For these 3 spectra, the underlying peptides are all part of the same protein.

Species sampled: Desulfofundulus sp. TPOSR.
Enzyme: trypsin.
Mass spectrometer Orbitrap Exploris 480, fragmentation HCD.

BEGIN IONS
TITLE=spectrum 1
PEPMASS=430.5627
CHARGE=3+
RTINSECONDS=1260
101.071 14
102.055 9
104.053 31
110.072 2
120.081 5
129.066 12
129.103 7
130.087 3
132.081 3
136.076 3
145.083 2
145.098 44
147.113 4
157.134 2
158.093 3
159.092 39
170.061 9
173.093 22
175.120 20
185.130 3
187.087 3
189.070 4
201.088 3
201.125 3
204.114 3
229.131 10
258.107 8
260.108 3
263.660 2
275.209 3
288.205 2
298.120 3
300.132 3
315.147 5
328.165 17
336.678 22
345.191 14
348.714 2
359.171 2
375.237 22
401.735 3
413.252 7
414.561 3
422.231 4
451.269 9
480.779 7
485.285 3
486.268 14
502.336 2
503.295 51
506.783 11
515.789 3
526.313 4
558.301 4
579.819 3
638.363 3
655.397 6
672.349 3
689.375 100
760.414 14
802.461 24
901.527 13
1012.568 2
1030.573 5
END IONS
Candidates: {"MGAEVFH(+15.99)NLKK": 0.90}
What each peak is:
mz,ion
102.055,Imm-E
104.053,Imm-M
110.072,Imm-H
120.081,Imm-F
129.103,y1-H2O
130.087,y1-NH3
147.113,y1
189.070,b2
260.108,b3
275.209,y2
401.735,y6(2+)
451.269,y7(2+)
502.336,y4
506.783,y8-H2O(2+)
515.789,y8(2+)
579.819,y10(2+)
638.363,y5-NH3
655.397,y5
802.461,y6
901.527,y7
1012.568,y8-H2O
1030.573,y8

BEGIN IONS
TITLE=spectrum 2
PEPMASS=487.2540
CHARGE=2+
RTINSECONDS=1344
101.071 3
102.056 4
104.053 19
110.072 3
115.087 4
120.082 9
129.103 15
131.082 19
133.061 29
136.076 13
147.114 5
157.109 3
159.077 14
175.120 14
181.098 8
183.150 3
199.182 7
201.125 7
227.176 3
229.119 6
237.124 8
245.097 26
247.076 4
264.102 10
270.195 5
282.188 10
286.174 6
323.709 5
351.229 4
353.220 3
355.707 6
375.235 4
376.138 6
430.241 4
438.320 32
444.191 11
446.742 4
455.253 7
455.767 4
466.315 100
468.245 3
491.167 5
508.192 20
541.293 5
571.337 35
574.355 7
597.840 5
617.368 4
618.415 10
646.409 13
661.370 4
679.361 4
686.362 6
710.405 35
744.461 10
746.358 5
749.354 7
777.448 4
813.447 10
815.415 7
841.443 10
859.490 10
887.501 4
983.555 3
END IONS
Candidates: {"RLPVPM(+15.99)MN": 0.95}
What each peak is:
mz,ion
104.053,Imm-M
133.061,y1
247.076,y2-NH3
264.102,y2
270.195,b2
282.188,b5(2+)
355.707,b6(2+)
376.138,int. PM(+15.99)M
438.320,a4
444.191,y4-CH4SO
455.253,p-CH4SO(2+)
466.315,b4
491.167,y4-NH3
508.192,y4
646.409,b6-CH4SO
710.405,b6
777.448,b7-CH4SO
813.447,a7
841.443,b7

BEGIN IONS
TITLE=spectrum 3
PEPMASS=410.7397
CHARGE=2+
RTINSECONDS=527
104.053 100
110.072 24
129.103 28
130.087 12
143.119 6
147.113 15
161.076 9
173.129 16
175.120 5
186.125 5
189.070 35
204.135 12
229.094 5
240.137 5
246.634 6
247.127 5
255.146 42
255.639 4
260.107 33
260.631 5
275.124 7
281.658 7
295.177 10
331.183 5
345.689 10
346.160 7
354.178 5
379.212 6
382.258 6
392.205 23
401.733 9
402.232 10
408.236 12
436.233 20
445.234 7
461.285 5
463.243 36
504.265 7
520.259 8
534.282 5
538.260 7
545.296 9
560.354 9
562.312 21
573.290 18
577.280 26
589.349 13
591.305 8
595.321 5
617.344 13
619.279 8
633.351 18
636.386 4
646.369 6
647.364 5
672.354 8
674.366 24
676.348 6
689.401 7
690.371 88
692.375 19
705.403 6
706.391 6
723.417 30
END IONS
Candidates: {"PSRYLGK": 0.98}
What each peak is:
mz,ion
129.103,y1-H2O
130.087,y1-NH3
147.113,y1
186.125,y2-H2O
204.135,y2
401.733,p-H2O(2+)
589.349,a5
617.344,b5
636.386,y5
646.369,a6
674.366,b6
705.403,y6-H2O
706.391,y6-NH3
723.417,y6

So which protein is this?
Enolase (eno, A0A1M6C4K1, Desulfofundulus thermosubterraneus).

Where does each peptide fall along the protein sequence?
PSRYLGK (57-63), RLPVPMMN (142-149), MGAEVFHNLKK (182-192).

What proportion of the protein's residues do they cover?
26 of 433 amino acid residues (6%).